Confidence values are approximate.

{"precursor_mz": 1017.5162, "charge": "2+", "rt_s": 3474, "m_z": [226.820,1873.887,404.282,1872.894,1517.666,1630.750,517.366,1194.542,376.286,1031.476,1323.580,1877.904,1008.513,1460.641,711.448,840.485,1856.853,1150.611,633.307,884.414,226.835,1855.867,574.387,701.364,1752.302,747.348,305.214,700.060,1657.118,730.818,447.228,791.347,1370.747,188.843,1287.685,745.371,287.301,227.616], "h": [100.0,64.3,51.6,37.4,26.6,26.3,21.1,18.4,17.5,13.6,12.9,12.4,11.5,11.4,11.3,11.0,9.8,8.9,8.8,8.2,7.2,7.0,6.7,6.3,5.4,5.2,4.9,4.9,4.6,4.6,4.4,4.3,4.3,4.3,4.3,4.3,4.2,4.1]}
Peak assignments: 447.228 is y4, 633.307 is y5 +W, 747.348 is y6 +N, 884.414 is y7 +H, 1031.476 is y8 +F, 1194.542 is y9 +Y, 1323.580 is y10 +E, 1460.641 is y11 +H, 730.818 is y11++, 1517.666 is y12 +G, 1630.750 is y13 +I, 404.282 is b1 +[+304.2071]-V, 517.366 is b2 +I, 574.387 is b3 +G, 711.448 is b4 +H, 840.485 is b5 +E, 1150.611 is b7 +YF, 1287.685 is b8 +H, 701.364 is b9++ +N, 376.286 is a1, 1008.513 is prec-H2O++, 305.214 is whole tag
Sequence: [+304.2071]-VIGHEYFHNWTGNR
Probability: 99%
Modifications: a TMTpro tag on the N-terminus; Formula: C87[13C]7H133N25[15N]2O24; Calculated mass: 2033.0192 Da; Mass error: -0.7 ppm; Matched intensity: 51%; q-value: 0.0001; Residues the ladder does not order: T11-R14

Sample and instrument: Digestion protease: trypsin. MS instrument: Orbitrap Fusion Lumos.